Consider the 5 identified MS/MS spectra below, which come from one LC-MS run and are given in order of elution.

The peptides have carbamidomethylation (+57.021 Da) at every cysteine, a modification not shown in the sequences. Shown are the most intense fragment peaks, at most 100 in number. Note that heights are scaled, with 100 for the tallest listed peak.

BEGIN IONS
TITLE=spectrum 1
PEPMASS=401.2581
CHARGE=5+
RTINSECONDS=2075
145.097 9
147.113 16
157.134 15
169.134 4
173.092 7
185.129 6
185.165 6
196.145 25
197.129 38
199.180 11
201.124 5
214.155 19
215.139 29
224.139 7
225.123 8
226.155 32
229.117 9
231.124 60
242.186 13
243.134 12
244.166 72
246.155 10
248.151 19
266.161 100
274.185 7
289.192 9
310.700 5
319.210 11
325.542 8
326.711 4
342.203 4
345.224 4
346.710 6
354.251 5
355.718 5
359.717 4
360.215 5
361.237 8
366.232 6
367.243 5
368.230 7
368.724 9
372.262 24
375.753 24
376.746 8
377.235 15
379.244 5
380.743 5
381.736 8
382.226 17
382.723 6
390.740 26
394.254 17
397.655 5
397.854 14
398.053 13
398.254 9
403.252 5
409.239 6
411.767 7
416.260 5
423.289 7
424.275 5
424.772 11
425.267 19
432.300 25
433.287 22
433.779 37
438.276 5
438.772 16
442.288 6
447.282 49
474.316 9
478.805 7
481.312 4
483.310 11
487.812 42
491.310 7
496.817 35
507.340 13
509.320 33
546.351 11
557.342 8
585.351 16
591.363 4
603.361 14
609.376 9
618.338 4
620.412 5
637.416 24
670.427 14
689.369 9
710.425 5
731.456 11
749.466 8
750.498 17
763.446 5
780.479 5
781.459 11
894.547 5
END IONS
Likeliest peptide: QIKKQTALVELLKHKPK 99%
Molecular formula: C92H164N26O23 | Theoretical neutral mass: 2001.2463 Da | Source protein: Albumin (ALB, P02769)
Annotation: {"y1": 147.113, "a2": 214.155, "b2-H2O": 224.139, "b2-NH3": 225.123, "y2-H2O": 226.155, "y2": 244.166, "y5-NH3²⁺": 310.700, "y5²⁺": 319.210, "int LVE": 342.203, "y3-H2O": 354.251, "y6-NH3²⁺": 367.243, "y3": 372.262, "y6²⁺": 375.753, "int LKH": 379.244, "b7-H2O²⁺": 390.740, "int KHK": 394.254, "precursor-H2O⁵⁺": 397.655, "precursor-NH3⁵⁺": 397.854, "precursor-NH3⁵⁺ M+1": 398.053, "precursor-NH3⁵⁺ M+2": 398.254, "y7²⁺": 432.300, "b8-H2O²⁺": 447.282, "b4-NH3": 481.312, "y8-H2O²⁺": 487.812, "y4-H2O": 491.310, "y8²⁺": 496.817, "int LKHK": 507.340, "y4": 509.320, "y9²⁺": 546.351, "b5-NH3": 609.376, "y5": 637.416, "b6-NH3": 710.425, "y6": 750.498, "b7-H2O": 780.479, "b7-NH3": 781.459, "b8-NH3": 894.547}

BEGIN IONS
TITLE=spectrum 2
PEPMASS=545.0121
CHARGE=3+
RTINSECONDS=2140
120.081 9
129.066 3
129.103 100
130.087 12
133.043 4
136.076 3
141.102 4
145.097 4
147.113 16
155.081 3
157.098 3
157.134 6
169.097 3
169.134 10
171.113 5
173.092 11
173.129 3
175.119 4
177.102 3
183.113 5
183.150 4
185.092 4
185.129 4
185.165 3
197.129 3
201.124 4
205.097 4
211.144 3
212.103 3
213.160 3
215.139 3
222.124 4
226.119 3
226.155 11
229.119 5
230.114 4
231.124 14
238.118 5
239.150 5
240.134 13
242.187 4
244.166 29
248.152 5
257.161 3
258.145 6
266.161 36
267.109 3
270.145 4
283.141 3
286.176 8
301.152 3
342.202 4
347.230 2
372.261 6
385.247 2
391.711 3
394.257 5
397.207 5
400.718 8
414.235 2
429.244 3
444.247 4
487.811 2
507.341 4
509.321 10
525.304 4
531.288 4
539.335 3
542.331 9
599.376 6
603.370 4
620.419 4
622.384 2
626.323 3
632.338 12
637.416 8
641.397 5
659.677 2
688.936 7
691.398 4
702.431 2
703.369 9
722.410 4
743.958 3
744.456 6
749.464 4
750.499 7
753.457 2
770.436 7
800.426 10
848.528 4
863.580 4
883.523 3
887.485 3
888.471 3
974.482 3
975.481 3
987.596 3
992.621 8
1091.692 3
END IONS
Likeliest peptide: KQTALVELLKHKPK 99%
Molecular formula: C75H133N21O19 | Theoretical neutral mass: 1632.0087 Da | Source protein: Albumin (ALB, P02769)
Annotation: {"b2-H2O²⁺": 120.081, "y1-H2O": 129.103, "y1-NH3": 130.087, "y1": 147.113, "y2-H2O": 226.155, "b2-H2O": 239.150, "b2-NH3": 240.134, "y2": 244.166, "b2": 257.161, "int QTA-H2O": 283.141, "int TAL": 286.176, "int QTA": 301.152, "int LVE": 342.202, "y3": 372.261, "int TALV": 385.247, "int KHK": 394.257, "int QTAL": 414.235, "b4": 429.244, "y8-H2O²⁺": 487.811, "int LKHK": 507.341, "y4": 509.321, "b5-NH3": 525.304, "precursor-NH3³⁺": 539.335, "b5": 542.331, "b11-H2O²⁺": 622.384, "y5": 637.416, "b6": 641.397, "y12²⁺": 688.936, "b13²⁺": 743.958, "y13-NH3²⁺": 744.456, "y6": 750.499, "b7": 770.436, "y7": 863.580, "b8": 883.523, "y8": 992.621, "y9": 1091.692}

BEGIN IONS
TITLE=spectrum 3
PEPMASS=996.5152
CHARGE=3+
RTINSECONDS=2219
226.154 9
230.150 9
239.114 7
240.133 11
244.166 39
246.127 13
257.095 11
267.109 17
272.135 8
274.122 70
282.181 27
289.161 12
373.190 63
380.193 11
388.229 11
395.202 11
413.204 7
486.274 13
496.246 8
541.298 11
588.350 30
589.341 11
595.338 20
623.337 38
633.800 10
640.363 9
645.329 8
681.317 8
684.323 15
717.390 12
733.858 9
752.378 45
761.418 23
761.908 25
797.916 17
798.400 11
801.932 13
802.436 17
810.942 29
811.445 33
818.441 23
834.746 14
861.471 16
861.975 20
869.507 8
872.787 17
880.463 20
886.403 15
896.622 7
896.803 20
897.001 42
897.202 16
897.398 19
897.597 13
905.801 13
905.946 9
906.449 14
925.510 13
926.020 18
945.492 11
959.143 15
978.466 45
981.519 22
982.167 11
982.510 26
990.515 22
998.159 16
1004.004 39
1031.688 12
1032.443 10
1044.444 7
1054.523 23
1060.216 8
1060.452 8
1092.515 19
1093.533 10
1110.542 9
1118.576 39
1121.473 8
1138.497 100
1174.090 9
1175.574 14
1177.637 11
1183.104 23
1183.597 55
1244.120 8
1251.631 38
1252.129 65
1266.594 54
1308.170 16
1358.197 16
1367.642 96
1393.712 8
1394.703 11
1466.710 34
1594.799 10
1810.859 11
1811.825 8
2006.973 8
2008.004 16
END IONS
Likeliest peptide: LCVLHEKTPVSEKVTKCCTESLVNR 99%
Molecular formula: C125H215N37O41S3 | Theoretical neutral mass: 2986.5038 Da | Source protein: Albumin (ALB, P02769)
Annotation: {"int KT": 230.150, "int HE-CO": 239.114, "a2": 246.127, "int HE": 267.109, "y2-NH3": 272.135, "b2": 274.122, "y2": 289.161, "b3": 373.190, "int LHE": 380.193, "y3": 388.229, "int HEK": 395.202, "int PVSE": 413.204, "b4": 486.274, "int PVSEK": 541.298, "y5": 588.350, "a5": 595.338, "b5": 623.337, "y10²⁺": 633.800, "int PVSEKV": 640.363, "y11²⁺": 684.323, "y6": 717.390, "y12²⁺": 733.858, "b6": 752.378, "b13²⁺": 761.418, "y13²⁺": 797.916, "b14-H2O²⁺": 801.932, "b14-NH3²⁺": 802.436, "b14²⁺": 810.942, "b14²⁺ M+1": 811.445, "y7": 818.441, "b15²⁺": 861.471, "b15²⁺ M+1": 861.975, "b7": 880.463, "y15²⁺": 905.946, "y15²⁺ M+1": 906.449, "b16²⁺": 925.510, "y8": 978.466, "b8": 981.519, "precursor-H2O³⁺": 990.515, "y17²⁺": 1004.004, "y18²⁺": 1054.523, "y19²⁺": 1118.576, "y9-NH3": 1121.473, "y9": 1138.497, "y20-H2O²⁺": 1174.090, "b10": 1177.637, "y20²⁺": 1183.104, "y20²⁺ M+1": 1183.597, "b21²⁺": 1244.120, "y21²⁺": 1251.631, "y21²⁺ M+1": 1252.129, "y10": 1266.594, "y22²⁺": 1308.170, "y11": 1367.642, "b12": 1393.712, "y12": 1466.710, "y13": 1594.799, "y15": 1810.859, "y17": 2006.973}

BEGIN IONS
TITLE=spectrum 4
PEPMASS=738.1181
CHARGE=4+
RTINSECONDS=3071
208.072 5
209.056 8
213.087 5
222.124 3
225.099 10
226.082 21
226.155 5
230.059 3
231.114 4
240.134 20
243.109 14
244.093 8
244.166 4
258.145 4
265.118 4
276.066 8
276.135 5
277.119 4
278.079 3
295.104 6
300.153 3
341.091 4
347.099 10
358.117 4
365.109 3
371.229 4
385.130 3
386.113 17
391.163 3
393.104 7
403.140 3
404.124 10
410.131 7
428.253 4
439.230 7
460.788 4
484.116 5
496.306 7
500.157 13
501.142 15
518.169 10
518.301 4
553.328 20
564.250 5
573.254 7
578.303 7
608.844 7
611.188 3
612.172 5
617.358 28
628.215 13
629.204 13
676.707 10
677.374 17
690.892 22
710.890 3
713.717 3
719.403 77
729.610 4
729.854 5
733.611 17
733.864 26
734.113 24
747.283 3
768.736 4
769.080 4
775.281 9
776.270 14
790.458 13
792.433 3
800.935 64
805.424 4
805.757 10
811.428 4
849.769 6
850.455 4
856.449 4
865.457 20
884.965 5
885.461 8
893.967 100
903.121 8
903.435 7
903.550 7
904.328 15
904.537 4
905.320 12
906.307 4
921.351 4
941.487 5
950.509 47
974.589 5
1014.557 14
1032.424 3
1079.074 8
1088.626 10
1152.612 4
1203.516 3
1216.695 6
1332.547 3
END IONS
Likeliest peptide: QNCDQFEKLGEYGFQNALIVRYTR 99%
Molecular formula: C130H197N37O40S | Theoretical neutral mass: 2948.4239 Da | Source protein: Albumin (ALB, P02769)
Annotation: {"b2-H2O": 225.099, "b2-NH3": 226.082, "int EK-H2O": 240.134, "b2": 243.109, "int DQ": 244.093, "int EK": 258.145, "int YT": 265.118, "int CD": 276.066, "int QF": 276.135, "int FE": 277.119, "int EKL": 371.229, "b3-H2O": 385.130, "b3-NH3": 386.113, "int DQF": 391.163, "b3": 403.140, "int CDQ": 404.124, "int EKLG": 428.253, "y3": 439.230, "y7²⁺": 460.788, "y8²⁺": 496.306, "b4-H2O": 500.157, "b4-NH3": 501.142, "b4": 518.169, "int FEKL": 518.301, "y9²⁺": 553.328, "b9-H2O²⁺": 573.254, "y4-NH3": 578.303, "y10-NH3²⁺": 608.844, "y10²⁺": 617.358, "b5-H2O": 628.215, "b5-NH3": 629.204, "y17³⁺": 676.707, "y5-NH3": 677.374, "y11²⁺": 690.892, "y12-NH3²⁺": 710.890, "y12²⁺": 719.403, "precursor-H2O⁴⁺": 733.611, "precursor-NH3⁴⁺": 733.864, "precursor-NH3⁴⁺ M+1": 734.113, "b6-H2O": 775.281, "b6-NH3": 776.270, "y6-NH3": 790.458, "y13²⁺": 800.935, "y20³⁺": 811.428, "y21³⁺": 849.769, "y14-H2O²⁺": 856.449, "y14²⁺": 865.457, "y15-H2O²⁺": 884.965, "y15-NH3²⁺": 885.461, "y15²⁺": 893.967, "y22³⁺": 903.121, "y7-NH3": 903.550, "b7-H2O": 904.328, "b7-NH3": 905.320, "y16²⁺": 950.509, "y8-NH3": 974.589, "y17²⁺": 1014.557, "b8-H2O": 1032.424, "y18²⁺": 1079.074, "y9-NH3": 1088.626, "y19²⁺": 1152.612, "b10-NH3": 1203.516, "b11-NH3": 1332.547}

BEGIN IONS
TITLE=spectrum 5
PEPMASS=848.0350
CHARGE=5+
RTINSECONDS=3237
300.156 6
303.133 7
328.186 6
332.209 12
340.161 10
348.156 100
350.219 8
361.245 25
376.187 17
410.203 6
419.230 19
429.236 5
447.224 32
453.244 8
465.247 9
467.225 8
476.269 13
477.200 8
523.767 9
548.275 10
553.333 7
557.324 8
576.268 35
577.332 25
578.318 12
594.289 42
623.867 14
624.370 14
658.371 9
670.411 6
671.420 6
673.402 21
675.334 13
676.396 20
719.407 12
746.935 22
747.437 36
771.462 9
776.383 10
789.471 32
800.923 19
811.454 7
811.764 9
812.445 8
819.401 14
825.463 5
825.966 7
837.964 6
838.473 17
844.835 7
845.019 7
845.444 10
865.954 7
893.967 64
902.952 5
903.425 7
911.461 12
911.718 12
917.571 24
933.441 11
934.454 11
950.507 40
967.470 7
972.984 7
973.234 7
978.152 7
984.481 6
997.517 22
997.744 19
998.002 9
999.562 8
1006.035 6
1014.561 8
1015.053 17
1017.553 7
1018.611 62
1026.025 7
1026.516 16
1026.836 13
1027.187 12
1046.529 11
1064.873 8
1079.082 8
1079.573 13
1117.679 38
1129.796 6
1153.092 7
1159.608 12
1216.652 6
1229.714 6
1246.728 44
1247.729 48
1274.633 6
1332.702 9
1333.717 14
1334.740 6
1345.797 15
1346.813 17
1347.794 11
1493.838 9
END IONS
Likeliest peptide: HLVDEPQNLIKQNCDQFEKLGEYGFQNALIVRYTR 90%
Molecular formula: C188H291N53O57S | Theoretical neutral mass: 4235.1222 Da | Source protein: Albumin (ALB, P02769)
Annotation: {"int LGE": 300.156, "int LVD": 328.186, "b3-H2O": 332.209, "int PQN": 340.161, "b3": 350.219, "b7²⁺": 410.203, "int PQNL": 453.244, "b4": 465.247, "b8²⁺": 467.225, "b9²⁺": 523.767, "y9²⁺": 553.333, "b5-H2O": 576.268, "y4-H2O": 577.332, "b5": 594.289, "y5-H2O": 676.396, "y12²⁺": 719.407, "y6-H2O": 789.471, "y13²⁺": 800.923, "b7": 819.401, "y15²⁺": 893.967, "b15²⁺": 902.952, "b8": 933.441, "y16²⁺": 950.507, "y17-NH3²⁺": 1006.035, "y17²⁺": 1014.561, "y25³⁺": 1026.516, "b9": 1046.529, "y18²⁺": 1079.082, "b10": 1159.608, "y20²⁺": 1216.652}

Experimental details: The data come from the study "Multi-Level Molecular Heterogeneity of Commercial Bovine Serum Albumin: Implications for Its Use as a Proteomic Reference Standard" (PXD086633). Taxon: Bos taurus. Recorded for this sample: material: commercial serum albumin preparation; commercial source: Sigma-Aldrich; extract: reduced, carbamidomethylated, trypsin digest. The peptides come from proteins digested with trypsin. Spectra from Q Exactive, fragmentation method HCD.